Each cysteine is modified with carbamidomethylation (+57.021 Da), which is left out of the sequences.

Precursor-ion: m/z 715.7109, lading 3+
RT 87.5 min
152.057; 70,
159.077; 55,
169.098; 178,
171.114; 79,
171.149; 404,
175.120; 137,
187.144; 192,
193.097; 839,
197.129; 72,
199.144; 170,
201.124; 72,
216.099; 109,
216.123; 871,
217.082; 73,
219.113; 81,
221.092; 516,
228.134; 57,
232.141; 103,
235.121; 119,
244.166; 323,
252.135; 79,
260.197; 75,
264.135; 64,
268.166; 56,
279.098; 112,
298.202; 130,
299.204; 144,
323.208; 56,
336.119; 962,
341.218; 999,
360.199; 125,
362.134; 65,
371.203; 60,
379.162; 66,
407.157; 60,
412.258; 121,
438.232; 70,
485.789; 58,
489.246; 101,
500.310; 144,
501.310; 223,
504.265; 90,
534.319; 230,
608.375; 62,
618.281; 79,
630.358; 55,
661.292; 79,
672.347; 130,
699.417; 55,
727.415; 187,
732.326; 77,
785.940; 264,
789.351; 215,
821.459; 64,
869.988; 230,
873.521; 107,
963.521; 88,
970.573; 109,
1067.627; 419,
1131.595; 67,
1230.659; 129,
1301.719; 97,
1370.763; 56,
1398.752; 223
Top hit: GYDAPAPTAPHPPPPAPVAPPK
Conf.: 0.99
Mods: none | Monoisotopic mass: 2144.1055 Da | Mass error: +2.5 ppm | Matched intensity: 54% | Bonds covered: 12 of 21 | Source protein: Nematode cuticle collagen N-terminal domain-containing protein (col-63, Q94399) | Location: 326-347 | Protein's organism: Caenorhabditis elegans | Precursor neutral mass: 2144.111 Da | Order not shown by the fragments: G1-Y2, P7-H11, P14-A16, P17-V18, P21-K22
What each peak is:
152.057; 70 = n/a,
159.077; 55 = n/a,
169.098; 178 = internal-AP,
171.114; 79 = y3 2+,
171.149; 404 = n/a,
175.120; 137 = n/a,
187.144; 192 = n/a,
193.097; 839 = a2,
197.129; 72 = internal-PV,
199.144; 170 = n/a,
201.124; 72 = n/a,
216.099; 109 = n/a,
216.123; 871 = n/a,
217.082; 73 = n/a,
219.113; 81 = n/a,
221.092; 516 = b2,
228.134; 57 = n/a,
232.141; 103 = n/a,
235.121; 119 = internal-PH,
244.166; 323 = y2,
252.135; 79 = n/a,
260.197; 75 = n/a,
264.135; 64 = n/a,
268.166; 56 = internal-APV,
279.098; 112 = internal-YD,
298.202; 130 = n/a,
299.204; 144 = n/a,
323.208; 56 = y3-H2O,
336.119; 962 = b3,
341.218; 999 = y3,
360.199; 125 = n/a,
362.134; 65 = n/a,
371.203; 60 = n/a,
379.162; 66 = a4,
407.157; 60 = b4,
412.258; 121 = y4,
438.232; 70 = internal-PAPTA,
485.789; 58 = y10 2+,
489.246; 101 = n/a,
500.310; 144 = n/a,
501.310; 223 = n/a,
504.265; 90 = n/a,
534.319; 230 = y11 2+,
608.375; 62 = y6,
618.281; 79 = n/a,
630.358; 55 = n/a,
661.292; 79 = n/a,
672.347; 130 = n/a,
699.417; 55 = n/a,
727.415; 187 = n/a,
732.326; 77 = n/a,
785.940; 264 = y16 2+,
789.351; 215 = n/a,
821.459; 64 = y17 2+,
869.988; 230 = y18 2+,
873.521; 107 = y9,
963.521; 88 = n/a,
970.573; 109 = y10,
1067.627; 419 = y11,
1131.595; 67 = n/a,
1230.659; 129 = n/a,
1301.719; 97 = n/a,
1370.763; 56 = n/a,
1398.752; 223 = n/a

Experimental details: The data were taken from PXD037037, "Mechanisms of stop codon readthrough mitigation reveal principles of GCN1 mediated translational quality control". The study's record names Caenorhabditis elegans and Homo sapiens. The digestion used trypsin. Data were collected with HCD fragmentation on Q Exactive HF.